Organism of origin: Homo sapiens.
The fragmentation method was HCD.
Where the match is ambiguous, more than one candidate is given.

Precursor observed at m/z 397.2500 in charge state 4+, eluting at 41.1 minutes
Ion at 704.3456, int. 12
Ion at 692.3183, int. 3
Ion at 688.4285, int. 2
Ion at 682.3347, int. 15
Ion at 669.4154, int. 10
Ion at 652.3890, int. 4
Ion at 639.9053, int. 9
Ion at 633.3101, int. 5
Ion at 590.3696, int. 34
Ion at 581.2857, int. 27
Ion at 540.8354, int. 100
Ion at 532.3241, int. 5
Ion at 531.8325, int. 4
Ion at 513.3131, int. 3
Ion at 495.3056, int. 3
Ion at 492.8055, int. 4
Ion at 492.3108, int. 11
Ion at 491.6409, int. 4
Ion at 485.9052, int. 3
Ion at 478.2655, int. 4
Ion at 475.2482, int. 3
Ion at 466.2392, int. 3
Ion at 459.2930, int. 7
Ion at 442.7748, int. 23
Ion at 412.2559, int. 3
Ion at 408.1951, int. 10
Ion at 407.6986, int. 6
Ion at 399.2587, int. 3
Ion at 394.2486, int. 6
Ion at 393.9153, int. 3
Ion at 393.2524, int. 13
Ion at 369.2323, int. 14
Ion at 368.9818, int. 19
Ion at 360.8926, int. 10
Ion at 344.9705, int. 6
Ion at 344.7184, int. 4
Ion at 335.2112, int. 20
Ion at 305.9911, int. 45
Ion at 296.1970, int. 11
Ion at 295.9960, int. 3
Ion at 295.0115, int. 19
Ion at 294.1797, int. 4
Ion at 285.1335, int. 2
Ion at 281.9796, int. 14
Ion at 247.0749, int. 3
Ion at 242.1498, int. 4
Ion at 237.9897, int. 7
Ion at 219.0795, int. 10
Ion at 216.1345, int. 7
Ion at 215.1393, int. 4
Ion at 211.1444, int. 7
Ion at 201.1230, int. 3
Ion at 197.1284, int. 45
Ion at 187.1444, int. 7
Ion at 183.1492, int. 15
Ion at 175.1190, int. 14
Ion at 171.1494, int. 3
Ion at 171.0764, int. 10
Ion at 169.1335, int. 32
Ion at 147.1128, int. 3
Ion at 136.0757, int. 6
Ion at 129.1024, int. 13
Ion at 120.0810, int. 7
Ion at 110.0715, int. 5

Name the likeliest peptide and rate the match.
- LPPVVPVSKPGALRR - highly likely, 90%

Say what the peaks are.
* 175.1190 = y1
* 669.4154 = y6
* 335.2112 = y6^2+
* 399.2587 = y7^2+
* 442.7748 = y8^2+
* 492.3108 = y9^2+
* 540.8354 = y10^2+
* 360.8926 = y10^3+
* 590.3696 = y11^2+
* 393.9153 = y11^3+
* 639.9053 = y12^2+
* 688.4285 = y13^2+
* 344.7184 = y13^4+
* 491.6409 = y14^3+
* 368.9818 = y14^4+
* 211.1444 = b2
* 459.2930 = b9^2+
* 652.3890 = y6-17
* 531.8325 = y10-18^2+
* 532.3241 = y10-17^2+
* 183.1492 = a2
* 242.1498 = int GAL
* 294.1797 = int PPV
* 296.1970 = int PVV
* 393.2524 = int PPVV
* 412.2559 = int PVSK
* 495.3056 = int PGALR
* 344.9705 = y13^4+ 13C
* 369.2323 = y14^4+ 13C